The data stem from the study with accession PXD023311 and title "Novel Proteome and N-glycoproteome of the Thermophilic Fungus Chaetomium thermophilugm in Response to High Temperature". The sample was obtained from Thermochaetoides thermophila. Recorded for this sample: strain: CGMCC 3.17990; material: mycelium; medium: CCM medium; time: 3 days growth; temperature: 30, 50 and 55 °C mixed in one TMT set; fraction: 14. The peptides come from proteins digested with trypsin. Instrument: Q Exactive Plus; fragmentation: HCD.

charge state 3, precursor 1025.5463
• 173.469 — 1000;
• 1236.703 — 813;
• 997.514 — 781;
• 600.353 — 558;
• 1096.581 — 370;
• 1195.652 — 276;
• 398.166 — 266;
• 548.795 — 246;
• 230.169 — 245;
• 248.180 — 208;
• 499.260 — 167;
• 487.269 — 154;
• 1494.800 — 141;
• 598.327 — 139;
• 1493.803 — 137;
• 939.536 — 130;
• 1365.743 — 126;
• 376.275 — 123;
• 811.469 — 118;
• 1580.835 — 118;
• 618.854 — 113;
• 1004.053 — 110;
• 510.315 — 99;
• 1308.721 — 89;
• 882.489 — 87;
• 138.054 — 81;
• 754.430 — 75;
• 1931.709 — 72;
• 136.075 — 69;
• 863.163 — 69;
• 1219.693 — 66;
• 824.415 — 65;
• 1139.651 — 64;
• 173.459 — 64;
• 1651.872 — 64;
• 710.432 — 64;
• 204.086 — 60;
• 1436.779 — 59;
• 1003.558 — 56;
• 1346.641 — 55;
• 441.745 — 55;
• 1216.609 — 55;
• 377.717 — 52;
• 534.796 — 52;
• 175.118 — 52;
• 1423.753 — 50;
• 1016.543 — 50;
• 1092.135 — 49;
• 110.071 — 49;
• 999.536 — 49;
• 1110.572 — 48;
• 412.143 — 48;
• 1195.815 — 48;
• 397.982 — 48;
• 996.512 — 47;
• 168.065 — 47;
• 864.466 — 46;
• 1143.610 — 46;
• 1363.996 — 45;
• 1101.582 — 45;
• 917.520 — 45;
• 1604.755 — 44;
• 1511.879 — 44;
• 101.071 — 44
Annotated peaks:
y11	1236.703
b9	997.514
b4	600.353
b10	1096.581
b11	1195.652
int PGGAD	398.166
tag ion	230.169
b3	487.269
b14	1494.800
y14	1493.803
y8	939.536
y12	1365.743
y7	811.469
y15	1580.835
y11^2	618.854
y4	510.315
b12	1308.721
b8	882.489
b6	754.430
y10	1139.651
y16	1651.872
y6	710.432
y13	1436.779
y1	175.118
b13	1423.753
H immonium	110.071
b8-H2O	864.466
Q immonium	101.071
Best candidate: (tmt)-AADLPGGADVVIDASGAEPSIQTSLHVVR (firm, 99%)
Mass error: -2.5 ppm
Matched intensity: 59%
Source protein: L-arabinitol 4-dehydrogenase (CTHT_0073860, G0SHY8)
Protein positions: 238-266
Organism: Chaetomium thermophilum
Observed mass: 3073.617 Da